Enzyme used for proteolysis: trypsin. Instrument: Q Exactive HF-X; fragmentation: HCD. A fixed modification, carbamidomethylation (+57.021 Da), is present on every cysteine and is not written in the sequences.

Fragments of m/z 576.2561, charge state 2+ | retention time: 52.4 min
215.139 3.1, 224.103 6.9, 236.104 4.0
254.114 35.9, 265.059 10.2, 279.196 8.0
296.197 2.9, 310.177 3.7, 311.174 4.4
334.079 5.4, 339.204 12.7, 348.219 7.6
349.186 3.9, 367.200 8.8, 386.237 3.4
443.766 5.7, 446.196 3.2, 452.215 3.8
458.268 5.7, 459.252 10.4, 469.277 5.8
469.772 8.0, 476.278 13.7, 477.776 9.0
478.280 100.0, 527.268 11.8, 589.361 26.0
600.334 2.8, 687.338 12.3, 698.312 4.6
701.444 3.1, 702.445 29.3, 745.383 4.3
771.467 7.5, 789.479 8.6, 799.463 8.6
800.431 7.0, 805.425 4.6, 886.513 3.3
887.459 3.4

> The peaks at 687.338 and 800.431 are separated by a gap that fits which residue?
Observed difference: 113.093. Matching residue: leucine or isoleucine (L/I). Residue mass: 113.084.

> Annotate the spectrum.
279.20: y3+, 446.20: y4+, 687.34: y6+, 800.43: y7+, 887.46: y8+, 265.06: b2+, 348.22: y4-H3PO4+, 476.28: y5-H3PO4+, 589.36: y6-H3PO4+, 702.45: y7-H3PO4+, 789.48: y8-H3PO4+, 443.77: y9-H3PO4++, 254.11: b3-H3PO4+, 334.08: b3-H2O+, 367.20: b4-H3PO4+, 527.27: parent-H3PO4++

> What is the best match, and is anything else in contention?
S(ph)PSLLQS(ph)GAK(+4)
ID confidence: 99%

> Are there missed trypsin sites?
No missed cleavages.

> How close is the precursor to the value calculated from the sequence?
Using the theoretical m/z of 576.2560, one obtains an error of +0.2 ppm.

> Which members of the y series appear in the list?
y3, y4, y6, y7 and y8.